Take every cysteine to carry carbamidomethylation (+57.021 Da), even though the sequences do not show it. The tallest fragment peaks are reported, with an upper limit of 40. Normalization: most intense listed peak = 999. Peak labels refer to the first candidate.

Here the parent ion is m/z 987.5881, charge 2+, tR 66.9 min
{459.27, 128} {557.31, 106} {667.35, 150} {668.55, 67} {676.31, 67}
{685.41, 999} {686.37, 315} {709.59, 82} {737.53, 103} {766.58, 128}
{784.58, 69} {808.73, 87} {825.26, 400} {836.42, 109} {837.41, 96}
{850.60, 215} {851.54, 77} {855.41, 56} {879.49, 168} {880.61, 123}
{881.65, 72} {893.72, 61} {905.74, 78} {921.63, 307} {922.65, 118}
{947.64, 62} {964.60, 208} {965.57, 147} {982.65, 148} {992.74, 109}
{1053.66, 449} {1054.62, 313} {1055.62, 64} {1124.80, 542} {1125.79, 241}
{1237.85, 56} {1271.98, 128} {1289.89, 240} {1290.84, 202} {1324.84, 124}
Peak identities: y5 (459.27) | y7-H2O (667.35) | y7 (685.41) | y7 isotope (686.37) | a7 (709.59) | b7 (737.53) | y8-H2O (766.58) | y8 (784.58) | y17²⁺ (825.26) | b8 (850.60) | b8 isotope (851.54) | a9 (893.72) | b9 (921.63) | b9 isotope (922.65) | y10-H2O (964.60) | y10 (982.65) | b10 (992.74) | y11 (1053.66) | y11 isotope (1054.62) | y12 (1124.80) | y12 isotope (1125.79) | y13 (1237.85) | b13 (1289.89) | b13 isotope (1290.84)
Possible sequences:
- VLLPVSQLAAPTVPEGLAAK 0.90
Molecular formula: C91H156N22O26 | Theoretical neutral mass: 1973.1561 Da | Matched intensity: 78% | Neutral mass: 1973.162 Da | Residues whose order the peaks leave open: V1-L3, P4-Q7, P11-T12, P14-E15, G16-K20

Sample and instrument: Origin (species): Cutibacterium granulosum DSM 20700. Cleavage enzyme: trypsin. The instrument was Orbitrap Fusion Lumos, and the fragmentation method was CID. MS2 resolution: low (0.5 m/z tolerance).